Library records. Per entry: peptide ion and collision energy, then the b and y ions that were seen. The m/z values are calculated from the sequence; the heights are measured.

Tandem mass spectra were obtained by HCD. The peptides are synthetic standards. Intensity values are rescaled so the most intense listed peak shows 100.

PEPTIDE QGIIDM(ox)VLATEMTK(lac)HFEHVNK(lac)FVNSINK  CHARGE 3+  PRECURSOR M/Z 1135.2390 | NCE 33
147.11 : 77.9 <y1>
186.09 : 54.1 <b2>
773.39 : 74.4 <b7>
957.51 : 68.4 <b9>
1135.05 : 100.0 <b19^2+>
1187.60 : 73.8 <b11>

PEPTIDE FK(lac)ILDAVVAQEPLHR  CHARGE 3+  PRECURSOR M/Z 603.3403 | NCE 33
175.12 : 62.3 <y1>
261.66 : 6.8 <y4^2+>
312.18 : 10.8 <y2>
345.20 : 1.6 <b5^2+>
348.19 : 45.6 <b2>
380.72 : 1.3 <b6^2+>
390.21 : 3.0 <y6^2+>
425.26 : 3.6 <y3>
425.73 : 9.3 <y7^2+>
461.28 : 21.7 <b3>
475.26 : 4.0 <y8^2+>
479.78 : 3.6 <b8^2+>
522.31 : 95.5 <y4>
560.32 : 3.2 <y10^2+>
574.36 : 4.3 <b4>
579.33 : 3.1 <b10^2+>
617.83 : 2.7 <y11^2+>
651.36 : 35.7 <y5>
674.37 : 3.3 <y12^2+>
689.39 : 9.9 <b5>
760.42 : 32.3 <b6>
779.42 : 52.6 <y6>
850.45 : 100.0 <y7>
859.49 : 61.0 <b7>
949.52 : 61.0 <y8>
1048.59 : 10.3 <y9>
1119.63 : 4.5 <y10>
1234.65 : 9.9 <y11>
1347.74 : 3.2 <y12>

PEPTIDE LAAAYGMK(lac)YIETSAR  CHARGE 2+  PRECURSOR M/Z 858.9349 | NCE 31
175.12 : 100.0 <y1>
185.13 : 67.9 <b2>
246.16 : 16.4 <y2>
256.17 : 61.1 <b3>
327.20 : 14.0 <b4>
333.19 : 22.7 <y3>
563.28 : 21.0 <y5>
585.79 : 4.7 <y9^2+>
676.36 : 47.2 <y6>
678.33 : 2.9 <b7>
692.84 : 5.2 <b12^2+>
695.84 : 7.9 <y11^2+>
736.36 : 3.6 <b13^2+>
839.43 : 48.8 <y7>
878.44 : 12.8 <b8>
1039.54 : 31.8 <y8>
1154.59 : 14.4 <b10>
1170.58 : 11.8 <y9>
1227.60 : 69.3 <y10>
1390.67 : 32.6 <y11>
1461.70 : 14.8 <y12>
1532.74 : 9.3 <y13>
1542.75 : 2.9 <b14>

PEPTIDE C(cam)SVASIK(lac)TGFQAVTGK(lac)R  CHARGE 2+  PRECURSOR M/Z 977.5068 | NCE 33
175.12 : 24.5 <y1>
432.26 : 14.6 <y3>
533.30 : 26.5 <y4>
632.37 : 9.0 <y5>
703.41 : 17.3 <y6>
831.47 : 15.0 <y7>
978.54 : 17.8 <y8>
1035.56 : 58.1 <y9>
1123.55 : 3.5 <b10>
1136.61 : 81.8 <y10>
1336.72 : 100.0 <y11>
1449.81 : 28.3 <y12>
1536.84 : 49.4 <y13>
1607.88 : 24.8 <y14>
1706.94 : 4.4 <y15>

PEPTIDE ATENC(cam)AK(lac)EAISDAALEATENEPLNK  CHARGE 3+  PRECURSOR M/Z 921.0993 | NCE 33
147.11 : 13.0 <y1>
173.09 : 8.0 <b2>
261.16 : 32.2 <y2>
471.29 : 100.0 <y4>
600.34 : 7.5 <y5>
714.38 : 14.0 <y6>
843.42 : 10.4 <y7>
944.47 : 30.8 <y8>
1015.51 : 43.5 <y9>
1144.55 : 33.7 <y10>
1257.63 : 8.0 <y11>
1328.67 : 8.3 <y12>

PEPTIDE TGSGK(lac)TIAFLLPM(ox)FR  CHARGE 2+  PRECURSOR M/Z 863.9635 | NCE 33
159.08 : 12.8 <b2>
175.12 : 41.1 <y1>
246.11 : 6.0 <b3>
303.13 : 4.1 <b4>
322.19 : 5.9 <y2>
359.19 : 18.5 <b7^2+>
469.22 : 4.6 <y3>
503.25 : 19.7 <b5>
566.28 : 100.0 <y4>
604.29 : 7.7 <b6>
679.36 : 50.5 <y5>
717.38 : 4.0 <b7>
788.41 : 5.7 <b8>
792.44 : 43.0 <y6>
939.51 : 51.9 <y7>
1010.55 : 96.6 <y8>
1123.63 : 35.4 <y9>
1224.68 : 37.0 <y10>

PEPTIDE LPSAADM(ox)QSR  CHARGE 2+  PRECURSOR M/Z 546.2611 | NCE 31
175.12 : 9.9 <y1>
211.14 : 19.1 <b2>
262.15 : 4.6 <y2>
298.18 : 8.3 <b3>
326.64 : 0.7 <y5^2+>
362.16 : 5.4 <y6^2+>
369.21 : 2.2 <b4>
397.68 : 3.1 <y7^2+>
440.25 : 1.8 <b5>
441.19 : 2.0 <y8^2+>
489.72 : 100.0 <y9^2+>
537.24 : 26.1 <y4>
555.28 : 2.2 <b6>
652.27 : 15.2 <y5>
723.31 : 19.8 <y6>
794.35 : 22.9 <y7>
830.37 : 0.2 <b8>
881.38 : 51.8 <y8>
978.43 : 9.8 <y9>

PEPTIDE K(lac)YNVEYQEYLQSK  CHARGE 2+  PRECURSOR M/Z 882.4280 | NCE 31
147.11 : 37.0 <y1>
234.14 : 62.2 <y2>
362.20 : 17.5 <y3>
364.19 : 100.0 <b2>
435.21 : 20.5 <b6^2+>
448.23 : 3.3 <y7^2+>
475.29 : 38.9 <y4>
478.23 : 95.1 <b3>
577.30 : 37.6 <b4>
594.28 : 22.7 <y9^2+>
638.35 : 25.4 <y5>
643.82 : 0.6 <y10^2+>
706.34 : 16.7 <b5>
767.39 : 31.2 <y6>
809.38 : 1.4 <b12^2+>
895.45 : 31.8 <y7>
1058.52 : 37.8 <y8>
1126.51 : 3.0 <b8>
1187.56 : 44.5 <y9>
1286.63 : 29.0 <y10>
1289.57 : 2.0 <b9>
1400.67 : 32.6 <y11>
1402.65 : 24.7 <b10>
1563.73 : 0.9 <y12>
1617.74 : 2.6 <b12>

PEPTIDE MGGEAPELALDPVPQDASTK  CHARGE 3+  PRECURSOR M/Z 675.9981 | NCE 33
147.11 : 7.9 <y1>
189.07 : 1.9 <b2>
248.16 : 2.0 <y2>
335.19 : 4.3 <y3>
373.69 : 22.7 <y7^2+>
375.13 : 2.7 <b4>
406.23 : 8.1 <y4>
446.17 : 6.2 <b5>
471.75 : 2.0 <y9^2+>
521.26 : 7.5 <y5>
621.32 : 2.8 <y12^2+>
649.32 : 5.6 <y6>
672.27 : 19.4 <b7>
746.37 : 100.0 <y7>
785.35 : 13.0 <b8>
845.44 : 4.4 <y8>
856.39 : 13.3 <b9>
942.49 : 32.3 <y9>
969.47 : 2.5 <b10>
1057.52 : 8.3 <y10>
1084.50 : 6.8 <b11>

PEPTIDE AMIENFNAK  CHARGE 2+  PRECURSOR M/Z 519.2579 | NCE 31
147.11 : 10.9 <y1>
203.08 : 83.1 <b2>
218.15 : 9.4 <y2>
240.13 : 1.2 <y4^2+>
297.16 : 2.0 <y5^2+>
316.17 : 9.0 <b3>
332.19 : 20.5 <y3>
361.68 : 0.5 <y6^2+>
418.22 : 8.1 <y7^2+>
445.21 : 1.2 <b4>
479.26 : 16.5 <y4>
593.30 : 54.8 <y5>
706.32 : 1.6 <b6>
722.35 : 99.9 <y6>
820.37 : 0.6 <b7>
835.43 : 100.0 <y7>
891.40 : 0.4 <b8>
966.47 : 3.3 <y8>

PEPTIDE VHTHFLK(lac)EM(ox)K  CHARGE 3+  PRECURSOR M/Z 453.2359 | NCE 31
147.11 : 77.4 <y1>
212.10 : 1.2 <y3^2+>
237.13 : 7.1 <b2>
294.15 : 100.0 <y2>
338.18 : 57.0 <b3>
368.20 : 0.6 <b6^2+>
468.26 : 0.6 <b7^2+>
475.24 : 4.4 <b4>
561.29 : 3.1 <y8^2+>
623.31 : 4.6 <y4>
629.82 : 2.7 <y9^2+>
736.39 : 2.5 <y5>
1020.52 : 2.6 <y7>
1064.55 : 0.4 <b8>

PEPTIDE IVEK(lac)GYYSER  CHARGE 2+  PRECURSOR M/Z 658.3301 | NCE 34
175.12 : 19.6 <y1>
213.16 : 28.9 <b2>
304.16 : 3.0 <y2>
342.20 : 4.5 <b3>
391.19 : 13.6 <y3>
487.73 : 3.7 <y7^2+>
542.32 : 1.2 <b4>
554.26 : 23.7 <y4>
599.34 : 0.8 <b5>
601.79 : 2.8 <y9^2+>
717.32 : 16.7 <y5>
774.34 : 93.5 <y6>
974.46 : 51.1 <y7>
1103.50 : 100.0 <y8>
1202.57 : 19.5 <y9>